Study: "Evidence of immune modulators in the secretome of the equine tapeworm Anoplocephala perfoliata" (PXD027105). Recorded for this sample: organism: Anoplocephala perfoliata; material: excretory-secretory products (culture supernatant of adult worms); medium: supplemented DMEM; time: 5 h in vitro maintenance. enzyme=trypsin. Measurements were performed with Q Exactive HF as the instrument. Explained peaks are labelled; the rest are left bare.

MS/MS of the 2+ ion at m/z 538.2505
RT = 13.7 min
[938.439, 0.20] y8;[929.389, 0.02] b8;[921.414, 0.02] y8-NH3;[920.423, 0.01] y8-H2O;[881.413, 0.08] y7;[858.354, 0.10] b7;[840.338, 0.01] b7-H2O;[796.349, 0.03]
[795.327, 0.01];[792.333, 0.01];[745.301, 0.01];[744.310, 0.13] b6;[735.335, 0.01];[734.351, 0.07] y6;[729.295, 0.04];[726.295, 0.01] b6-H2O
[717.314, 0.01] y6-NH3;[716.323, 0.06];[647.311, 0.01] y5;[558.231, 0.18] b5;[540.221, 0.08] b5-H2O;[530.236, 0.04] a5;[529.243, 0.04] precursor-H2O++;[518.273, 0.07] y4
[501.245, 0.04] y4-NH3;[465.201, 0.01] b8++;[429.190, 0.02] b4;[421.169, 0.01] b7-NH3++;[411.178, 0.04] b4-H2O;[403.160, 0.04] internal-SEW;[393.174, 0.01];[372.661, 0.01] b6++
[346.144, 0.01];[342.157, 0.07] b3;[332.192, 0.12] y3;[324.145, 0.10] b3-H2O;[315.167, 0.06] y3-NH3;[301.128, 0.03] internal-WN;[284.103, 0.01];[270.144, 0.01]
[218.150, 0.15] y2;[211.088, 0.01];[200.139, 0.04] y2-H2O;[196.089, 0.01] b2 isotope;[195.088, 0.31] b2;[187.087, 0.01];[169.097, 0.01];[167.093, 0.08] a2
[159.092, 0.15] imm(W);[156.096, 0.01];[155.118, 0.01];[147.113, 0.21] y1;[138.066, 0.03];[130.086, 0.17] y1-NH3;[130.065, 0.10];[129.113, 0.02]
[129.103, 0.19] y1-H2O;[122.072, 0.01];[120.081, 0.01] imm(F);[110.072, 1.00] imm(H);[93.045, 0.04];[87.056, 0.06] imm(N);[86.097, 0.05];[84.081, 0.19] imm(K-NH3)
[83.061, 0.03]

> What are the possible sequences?
1) HGFSEWNAK (confidence 99%)

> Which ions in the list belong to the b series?
b2, b3, b4, b5, b6, b7 and b8.

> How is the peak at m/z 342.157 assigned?
The ion at m/z 342.157 is b3, corresponding to the first 3 residues (HGF), charge 1+.

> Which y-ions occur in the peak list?
y1, y2, y3, y4, y5, y6, y7 and y8.